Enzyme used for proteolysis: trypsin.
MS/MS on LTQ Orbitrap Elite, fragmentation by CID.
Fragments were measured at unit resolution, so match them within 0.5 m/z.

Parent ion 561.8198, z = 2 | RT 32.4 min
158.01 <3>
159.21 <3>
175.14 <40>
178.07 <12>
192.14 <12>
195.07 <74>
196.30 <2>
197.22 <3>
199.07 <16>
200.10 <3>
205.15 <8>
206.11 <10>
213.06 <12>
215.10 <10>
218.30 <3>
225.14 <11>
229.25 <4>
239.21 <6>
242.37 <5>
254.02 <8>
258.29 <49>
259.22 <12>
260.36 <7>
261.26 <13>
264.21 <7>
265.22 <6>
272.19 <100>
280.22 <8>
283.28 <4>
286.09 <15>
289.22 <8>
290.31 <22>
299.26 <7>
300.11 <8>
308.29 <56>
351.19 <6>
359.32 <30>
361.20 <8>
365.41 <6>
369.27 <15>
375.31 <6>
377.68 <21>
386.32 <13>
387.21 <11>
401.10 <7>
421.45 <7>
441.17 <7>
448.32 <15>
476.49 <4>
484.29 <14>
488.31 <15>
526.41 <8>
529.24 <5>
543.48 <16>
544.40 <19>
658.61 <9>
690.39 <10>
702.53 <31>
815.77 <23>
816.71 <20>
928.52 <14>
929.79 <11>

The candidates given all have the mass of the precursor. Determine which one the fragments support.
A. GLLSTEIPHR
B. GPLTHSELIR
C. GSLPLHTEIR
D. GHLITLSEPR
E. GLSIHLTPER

(D)
For the b and y ions, the match counts are 2 for A, 7 for B, 2 for C, 12 for D and 5 for E.

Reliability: high, 99%
Peaks accounted for:
ion	m/z
y1	175.14
y2	272.19
y3	401.10
y4	488.31
y6	702.53
y8	928.52
b2	195.07
b3	308.29
b4	421.45
b3-H2O	290.31
a3	280.22